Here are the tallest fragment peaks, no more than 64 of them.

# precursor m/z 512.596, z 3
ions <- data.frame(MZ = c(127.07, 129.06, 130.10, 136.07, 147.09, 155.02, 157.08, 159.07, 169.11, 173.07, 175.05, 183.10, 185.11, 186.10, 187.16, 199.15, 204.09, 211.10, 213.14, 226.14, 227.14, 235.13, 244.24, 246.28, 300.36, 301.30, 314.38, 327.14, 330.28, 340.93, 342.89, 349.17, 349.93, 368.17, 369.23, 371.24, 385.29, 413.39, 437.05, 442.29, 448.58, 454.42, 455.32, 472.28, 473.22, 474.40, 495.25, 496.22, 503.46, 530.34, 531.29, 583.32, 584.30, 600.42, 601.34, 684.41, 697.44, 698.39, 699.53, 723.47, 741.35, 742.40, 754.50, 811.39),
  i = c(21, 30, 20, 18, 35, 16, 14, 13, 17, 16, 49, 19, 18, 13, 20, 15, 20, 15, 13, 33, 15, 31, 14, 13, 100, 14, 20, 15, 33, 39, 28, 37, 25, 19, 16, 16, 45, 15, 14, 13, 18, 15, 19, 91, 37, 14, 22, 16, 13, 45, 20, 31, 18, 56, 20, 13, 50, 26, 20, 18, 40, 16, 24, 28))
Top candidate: HPLLS[Phospho]PGGPQSPLR (99%)
Bond coverage: 8 of 13; Source protein: Calmodulin-regulated spectrin-associated protein 3 (Camsap3, Q80VC9); Position in protein: 358-371; Precursor neutral mass: 1534.766 Da; Order not fixed by the main ion series: H1-P2, L3-P6, P12-L13
Identified fragments:
* 157.08 = y1-H2O
* 175.05 = y1
* 235.13 = b2
* 314.38 = b6-H3PO4²⁺
* 342.89 = b7-H3PO4²⁺
* 371.24 = b8-H3PO4²⁺
* 385.29 = y3
* 472.28 = y4
* 473.22 = y4 M+1
* 530.34 = b5-H3PO4
* 531.29 = b5-H3PO4 M+1
* 600.42 = y5
* 601.34 = y5 M+1
* 684.41 = b7-H3PO4
* 697.44 = y6
* 698.39 = y6 M+1
* 754.50 = y7
* 811.39 = y8

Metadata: Organism of origin: Mus musculus. MS instrument: Orbitrap Fusion Lumos. MS2 resolution: low (0.5 m/z tolerance).